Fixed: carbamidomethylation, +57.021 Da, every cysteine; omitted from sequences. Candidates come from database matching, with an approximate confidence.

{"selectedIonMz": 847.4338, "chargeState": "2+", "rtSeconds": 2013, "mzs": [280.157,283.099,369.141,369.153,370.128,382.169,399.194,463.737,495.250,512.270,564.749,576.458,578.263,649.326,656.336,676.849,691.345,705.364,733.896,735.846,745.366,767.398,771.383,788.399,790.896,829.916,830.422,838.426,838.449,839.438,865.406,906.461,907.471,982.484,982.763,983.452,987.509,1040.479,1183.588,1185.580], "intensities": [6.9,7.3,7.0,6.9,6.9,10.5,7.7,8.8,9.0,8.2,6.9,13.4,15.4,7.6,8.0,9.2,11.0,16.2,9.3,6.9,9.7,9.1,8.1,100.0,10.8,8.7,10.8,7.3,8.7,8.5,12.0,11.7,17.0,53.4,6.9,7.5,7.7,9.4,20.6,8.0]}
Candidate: INGGAVSLGHPIGMSGAR
Est. probability: 90%
Modifications: none
Formula: C71H120N24O22S
Explained intensity: 50%
Cleavages seen: 8 of 17
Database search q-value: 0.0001
Termini: one end was not made by the enzyme
Matched peaks: y8 = 788.40 | y10 = 982.48 | y15(2+) = 705.36 | y6 = 578.26 | b10 = 906.46 | y7 = 691.35 | y17(2+) = 790.90 | y14(2+) = 676.85 | b6-NH3 = 495.25 | b6 = 512.27 | y8-NH3 = 771.38 | parent-H2O(2+) = 838.43

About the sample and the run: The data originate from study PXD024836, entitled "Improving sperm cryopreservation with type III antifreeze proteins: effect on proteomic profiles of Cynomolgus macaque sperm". Experimental condition: organism: Macaca fascicularis; material: sperm. The protease here was trypsin. Spectra from timsTOF Pro.